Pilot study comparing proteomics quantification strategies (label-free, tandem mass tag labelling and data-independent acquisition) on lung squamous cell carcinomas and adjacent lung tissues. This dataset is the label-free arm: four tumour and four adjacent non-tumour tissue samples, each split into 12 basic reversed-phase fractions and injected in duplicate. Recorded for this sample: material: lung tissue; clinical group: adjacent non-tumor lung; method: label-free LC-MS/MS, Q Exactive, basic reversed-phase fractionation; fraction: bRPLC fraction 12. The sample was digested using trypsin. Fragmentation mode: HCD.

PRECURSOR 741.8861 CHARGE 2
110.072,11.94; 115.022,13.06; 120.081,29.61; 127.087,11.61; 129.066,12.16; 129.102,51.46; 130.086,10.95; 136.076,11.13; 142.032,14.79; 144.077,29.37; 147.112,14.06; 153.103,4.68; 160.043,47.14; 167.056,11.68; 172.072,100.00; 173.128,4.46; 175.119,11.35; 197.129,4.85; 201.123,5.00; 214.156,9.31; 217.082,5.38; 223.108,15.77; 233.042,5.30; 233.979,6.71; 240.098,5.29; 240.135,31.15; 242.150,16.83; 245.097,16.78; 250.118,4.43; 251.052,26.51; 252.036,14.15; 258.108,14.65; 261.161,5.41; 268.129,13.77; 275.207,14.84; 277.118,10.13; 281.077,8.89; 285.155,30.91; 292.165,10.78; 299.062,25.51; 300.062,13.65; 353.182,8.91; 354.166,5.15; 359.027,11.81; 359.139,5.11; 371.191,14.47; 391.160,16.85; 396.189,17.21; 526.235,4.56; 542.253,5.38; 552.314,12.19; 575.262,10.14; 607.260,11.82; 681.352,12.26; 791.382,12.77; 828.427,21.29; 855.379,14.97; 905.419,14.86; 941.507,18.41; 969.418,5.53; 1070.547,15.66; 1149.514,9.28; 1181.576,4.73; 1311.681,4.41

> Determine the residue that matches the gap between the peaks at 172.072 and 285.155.
Measured gap 113.083 versus residue mass 113.084: a match to leucine or isoleucine (L/I).

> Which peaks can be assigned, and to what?
imm. F 120.08 | y1-H2O 129.10 | y1-NH3 130.09 | imm. Y 136.08 | a1 144.08 | y1 147.11 | b1 172.07 | b2-NH3 268.13 | y2 275.21 | b2 285.16 | internal LQE-H2O 353.18 | internal LQE 371.19 | internal FEN 391.16 | b3-NH3 396.19 | b4 542.25 | y4 552.31 | y5 681.35 | y6 828.43 | y7 941.51 | y8 1070.55 | y9-NH3 1181.58 | y10 1311.68

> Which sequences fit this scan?
[+43.0058]-QLQEIFENYKK
Chance of being right: 99%
Alternatives: none close

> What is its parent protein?
Nucleoprotein TPR (TPR, P12270), residues 674 to 684.

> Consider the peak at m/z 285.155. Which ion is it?
Ion b2 is the peak at m/z 285.155: the first 2 residues (QL), charge 1+.

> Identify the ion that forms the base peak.
At m/z 172.072: b1, corresponding to the first residue (Q), charge 1+.